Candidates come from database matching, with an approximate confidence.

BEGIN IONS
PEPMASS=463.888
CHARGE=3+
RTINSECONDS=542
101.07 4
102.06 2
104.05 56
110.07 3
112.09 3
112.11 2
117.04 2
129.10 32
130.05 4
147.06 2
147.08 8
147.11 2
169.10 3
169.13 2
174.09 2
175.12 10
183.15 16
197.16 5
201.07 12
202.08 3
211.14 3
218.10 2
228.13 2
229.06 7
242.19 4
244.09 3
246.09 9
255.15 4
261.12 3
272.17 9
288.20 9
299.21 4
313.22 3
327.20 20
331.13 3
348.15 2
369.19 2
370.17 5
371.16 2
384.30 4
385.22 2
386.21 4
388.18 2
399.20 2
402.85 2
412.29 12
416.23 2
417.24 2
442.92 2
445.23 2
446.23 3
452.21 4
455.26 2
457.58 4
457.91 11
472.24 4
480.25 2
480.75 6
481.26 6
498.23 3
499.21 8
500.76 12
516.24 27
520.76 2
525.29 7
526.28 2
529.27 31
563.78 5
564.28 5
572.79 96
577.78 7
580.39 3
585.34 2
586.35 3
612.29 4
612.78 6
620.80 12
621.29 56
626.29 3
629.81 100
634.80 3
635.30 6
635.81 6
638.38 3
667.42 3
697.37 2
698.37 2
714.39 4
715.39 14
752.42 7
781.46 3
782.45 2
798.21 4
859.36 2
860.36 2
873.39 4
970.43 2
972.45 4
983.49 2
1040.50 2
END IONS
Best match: MNSGGC(+71.04)NIRNPR - probable
Mods: propionamide on C6; Molecular formula: C53H92N22O18S2; Protein's organism: Akkermansia muciniphila; Measured neutral mass: 1388.642 Da
Ions assigned: [(175.12, "y1"), (272.17, "y2"), (386.21, "y3"), (385.22, "y6^2"), (472.24, "y7^2"), (500.76, "y8^2"), (529.27, "y9^2"), (572.79, "y10^2"), (629.81, "y11^2"), (246.09, "b2"), (255.15, "y2-NH3"), (369.19, "y3-NH3"), (525.29, "y4-NH3"), (638.38, "y5-NH3"), (752.42, "y6-NH3"), (983.49, "y8-NH3"), (1040.50, "y9-NH3"), (520.76, "y9-NH3^2"), (563.78, "y10-H2O^2"), (564.28, "y10-NH3^2"), (620.80, "y11-H2O^2"), (621.29, "y11-NH3^2"), (229.06, "b2-NH3"), (218.10, "a2"), (174.09, "int. NS-CO"), (202.08, "int. NS"), (228.13, "int. NI"), (104.05, "Imm-M"), (112.09, "Imm-R-NH3")]

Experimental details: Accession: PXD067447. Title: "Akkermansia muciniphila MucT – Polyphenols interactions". Species of origin: Akkermansia muciniphila ATCC BAA-835. Conditions of this sample: strain: MucT (ATCC BAA-835); material: cells; medium: basal medium; treatment: vehicle control; time: 12 h. Enzyme: trypsin. The instrument in this experiment was Orbitrap Exploris 480; ions were fragmented by HCD.